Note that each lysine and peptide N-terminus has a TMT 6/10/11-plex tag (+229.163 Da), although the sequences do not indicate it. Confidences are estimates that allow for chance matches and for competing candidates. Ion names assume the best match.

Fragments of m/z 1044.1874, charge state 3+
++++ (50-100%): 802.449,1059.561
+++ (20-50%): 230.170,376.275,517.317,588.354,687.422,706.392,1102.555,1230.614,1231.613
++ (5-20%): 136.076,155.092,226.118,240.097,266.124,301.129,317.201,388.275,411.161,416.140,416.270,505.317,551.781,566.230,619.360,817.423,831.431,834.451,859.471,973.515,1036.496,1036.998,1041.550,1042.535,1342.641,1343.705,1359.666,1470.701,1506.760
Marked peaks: Y immonium at 136.08, int. PQ at 226.12, whole tag at 230.17, int. HQ at 266.12, int. YH at 301.13, b1 at 317.20, y1 at 376.28, a2 at 388.28, int. DGNE at 416.14, b2 at 416.27, y2 at 505.32, b3 at 517.32, b4 at 588.35, y3 at 619.36, b5 at 687.42, y4 at 706.39, b6 at 802.45, y5-NH3 at 817.42, y5 at 834.45, b7 at 859.47, b8 at 973.52, b17^2 at 1036.50, b17^2 isotope at 1037.00, y7-H2O at 1041.55, y7-NH3 at 1042.54, y7 at 1059.56, b9 at 1102.56, b10 at 1230.61, y9 at 1231.61, y10-NH3 at 1342.64, b11 at 1343.71, y10 at 1359.67, y11-NH3 at 1470.70, b12 at 1506.76
Suggested sequence: SVTAVDGNEQLYHQQGDPQQSNEK
ID confidence: 99%
Calculated monoisotopic mass: 3129.5369 Da
Precursor error: +1.1 ppm
Matched intensity: 92%
From protein: Lamin Dm0 (Lam, P08928)
Protein positions: 595-618

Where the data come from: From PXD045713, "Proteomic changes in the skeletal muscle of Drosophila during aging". Sample organism: Drosophila melanogaster. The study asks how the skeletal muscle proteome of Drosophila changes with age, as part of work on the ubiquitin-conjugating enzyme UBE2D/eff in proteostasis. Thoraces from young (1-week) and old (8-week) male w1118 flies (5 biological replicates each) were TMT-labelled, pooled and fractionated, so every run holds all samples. The peptides come from proteins digested with trypsin. Spectra were acquired by HCD fragmentation; the instrument was Orbitrap Fusion.